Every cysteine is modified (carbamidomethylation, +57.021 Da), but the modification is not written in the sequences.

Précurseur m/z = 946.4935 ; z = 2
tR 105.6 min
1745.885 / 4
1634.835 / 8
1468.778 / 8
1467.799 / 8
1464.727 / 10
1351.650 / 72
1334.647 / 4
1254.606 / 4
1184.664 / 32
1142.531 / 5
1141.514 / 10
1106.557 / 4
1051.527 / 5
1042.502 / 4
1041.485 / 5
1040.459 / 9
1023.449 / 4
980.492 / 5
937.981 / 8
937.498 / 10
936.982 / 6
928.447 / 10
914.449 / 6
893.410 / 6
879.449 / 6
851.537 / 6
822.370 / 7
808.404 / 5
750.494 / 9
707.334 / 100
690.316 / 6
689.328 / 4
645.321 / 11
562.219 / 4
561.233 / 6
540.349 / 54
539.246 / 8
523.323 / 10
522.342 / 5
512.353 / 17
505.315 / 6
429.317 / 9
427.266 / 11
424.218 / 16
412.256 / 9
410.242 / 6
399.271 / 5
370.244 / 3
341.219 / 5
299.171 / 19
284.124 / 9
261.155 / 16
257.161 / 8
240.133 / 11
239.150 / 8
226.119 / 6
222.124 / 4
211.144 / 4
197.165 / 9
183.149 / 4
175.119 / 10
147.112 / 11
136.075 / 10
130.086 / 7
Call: KQGLLPLTFADPADYNK isolated at M+1 (0.90)
Modified residues: none | Formula: C87H135N21O26 | Monoisotopic mass: 1889.9887 Da | Explained intensity: 82% | Organism: Homo sapiens | Measured neutral mass: 1890.972 Da (M+1 peak) | Order taken from the database: K1-Q2, G3-L4, P12-A13
Matched peaks: 130.086 -> y1-NH3 | 136.075 -> immonium Y | 147.112 -> y1 | 183.149 -> internal LP-CO | 211.144 -> internal LP | 239.150 -> b2-H2O | 240.133 -> b2-NH3 | 257.161 -> b2 | 261.155 -> y2 | 284.124 -> internal ADP | 299.171 -> internal QGL | 399.271 -> a4 | 410.242 -> b4-NH3 | 412.256 -> internal QGLL | 424.218 -> y3 | 427.266 -> b4 | 512.353 -> a5 | 522.342 -> b5-H2O | 523.323 -> b5-NH3 | 539.246 -> y4 | 540.349 -> b5 | 561.233 -> internal PADYN | 645.321 -> internal PLTFAD | 689.328 -> y6-H2O | 690.316 -> y6-NH3 | 707.334 -> y6 | 750.494 -> b7 | 822.370 -> y7 | 851.537 -> b8 | 893.410 -> y8 | 936.982 -> prec-H2O++ | 937.498 -> prec-NH3++ | 1023.449 -> y9-NH3 | 1040.459 -> y9 | 1141.514 -> y10 | 1184.664 -> b11 | 1254.606 -> y11 | 1351.650 -> y12 | 1464.727 -> y13 | 1467.799 -> b14 | 1634.835 -> y15 | 1745.885 -> y16-NH3

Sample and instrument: Sample species: Homo sapiens. Recorded for this sample: material: colon mucosal biopsy (sigmoid colon); clinical group: healthy; treatment: formalin-fixed paraffin-embedded; time: 30 min at room temperature before stabilization; method: label-free nanoLC-MS/MS, Q Exactive Plus, positive HCD. Proteolysis: trypsin. Fragmentation was carried out by HCD.